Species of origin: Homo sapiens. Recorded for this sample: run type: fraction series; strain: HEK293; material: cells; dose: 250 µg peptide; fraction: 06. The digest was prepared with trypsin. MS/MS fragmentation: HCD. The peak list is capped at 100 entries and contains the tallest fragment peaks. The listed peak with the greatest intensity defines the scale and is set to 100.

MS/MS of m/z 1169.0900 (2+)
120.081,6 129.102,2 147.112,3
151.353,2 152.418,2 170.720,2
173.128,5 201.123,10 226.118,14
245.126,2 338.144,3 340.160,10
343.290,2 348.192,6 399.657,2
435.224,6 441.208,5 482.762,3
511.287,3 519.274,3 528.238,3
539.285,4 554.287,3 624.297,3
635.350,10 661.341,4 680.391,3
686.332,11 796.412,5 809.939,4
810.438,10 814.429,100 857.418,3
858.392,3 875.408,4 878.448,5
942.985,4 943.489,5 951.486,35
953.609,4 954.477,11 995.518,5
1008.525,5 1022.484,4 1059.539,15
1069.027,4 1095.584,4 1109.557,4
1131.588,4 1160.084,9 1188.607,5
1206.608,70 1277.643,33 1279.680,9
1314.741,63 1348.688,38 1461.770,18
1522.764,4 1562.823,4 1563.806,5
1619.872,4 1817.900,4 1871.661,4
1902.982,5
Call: SLFSPQNTLAAPTGHPPTSGVEK picked at isotope +1
Match confidence: 90%
PTMs: none | Monoisotopic mass: 2335.1808 Da | Protein: Regulation of nuclear pre-mRNA domain-containing protein 2 (RPRD2, Q5VT52) | Position in protein: 973-995 | Species: Homo sapiens | Neutral mass: 2336.165 Da (M+1 peak)
Fragment annotation: y1 at 147.112, y5 at 519.274, y8 at 814.429, y9 at 951.486, y11 at 1109.557, y12 at 1206.608, y13 at 1277.643, y14 at 1348.688, y15 at 1461.770, y16 at 1562.823, b2 at 201.123, b3 at 348.192, b4 at 435.224, b10 at 1059.539, b15 at 1522.764, b18 at 1817.900, y1-H2O at 129.102, y8-H2O at 796.412, y12-H2O at 1188.607, y19-NH3^2 at 942.985, b8-H2O at 857.418, b8-NH3 at 858.392, a2 at 173.128, p-NH3^2 at 1160.084, internal-PQ at 226.118, internal-PQN at 340.160, internal-PQNT at 441.208, internal-PPTSGV at 539.285, F immonium at 120.081, y19-NH3^2 isotope at 943.489